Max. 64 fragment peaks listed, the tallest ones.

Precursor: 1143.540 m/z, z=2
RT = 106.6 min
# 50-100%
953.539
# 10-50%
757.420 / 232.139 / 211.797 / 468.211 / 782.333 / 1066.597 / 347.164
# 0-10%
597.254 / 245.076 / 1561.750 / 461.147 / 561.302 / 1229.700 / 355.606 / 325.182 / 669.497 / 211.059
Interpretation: [Gln->pyro-Glu]-QAGLDEQGC[Carbamidomethyl]DYIPVPVTIDGR, 0.99
Modifications: cyclisation to pyroglutamate on the N-terminus and carbamidomethylation on C9; Formula: C98H152N26O35S; Theoretical neutral mass: 2285.0634 Da; Neutral mass: 2285.065 Da; Residues the ladder does not order: Q1-D5, C9-D10, Y11-I12, P13-V14, P15-V16, T17-I18, G20-R21
Peak identities:
y_2 232.139
int DE 245.076
y_3 347.164
int QGC[Carbamidomethyl]D 461.147
b_5 468.211
y_5 561.302
b_6 597.254
y_7 757.420
b_8 782.333
y_9 953.539
y_11 1229.700
y_14 1561.750

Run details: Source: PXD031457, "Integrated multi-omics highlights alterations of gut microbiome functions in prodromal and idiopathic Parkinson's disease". Conditions of this sample: organism: human gut metagenome; material: feces; clinical group: idiopathic REM sleep behaviour disorder. The peptides come from proteins digested with trypsin. The mass spectrometer was Q Exactive HF.